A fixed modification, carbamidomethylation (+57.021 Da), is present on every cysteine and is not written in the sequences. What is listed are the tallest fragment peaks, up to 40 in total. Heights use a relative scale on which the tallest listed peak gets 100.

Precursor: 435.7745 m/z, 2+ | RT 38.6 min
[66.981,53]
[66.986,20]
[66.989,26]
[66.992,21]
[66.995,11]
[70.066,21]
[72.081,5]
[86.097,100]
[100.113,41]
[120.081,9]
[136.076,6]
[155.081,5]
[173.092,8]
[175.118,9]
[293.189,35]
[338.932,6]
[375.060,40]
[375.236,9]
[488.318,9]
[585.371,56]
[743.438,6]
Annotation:
y1+	175.118
y3+	375.236
y4+	488.318
y5+	585.371
y5++	293.189
b2+	173.092
b2-H2O+	155.081
immonium P	70.066
immonium L/I	86.097
Assignment: ATLPLSIR
Assignment confidence: secure
Modifications: none
Molecular formula: C39H71N11O11
Explained intensity: 51%
Cleavages seen: 5 of 7
Protein match: Nucleoside-diphosphate-sugar epimerase (CCNA_02942, A0A0H3CAD1)
Location: 96-103
Taxon: Caulobacter vibrioides

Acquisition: Origin (species): Caulobacter vibrioides. Recorded for this sample: strain: NA1000 derivative; material: cells; extract: anti-FLAG co-immunoprecipitation after formaldehyde crosslinking. Digestion of the proteins employed trypsin. Spectra were acquired by HCD fragmentation; the instrument was Q Exactive Plus.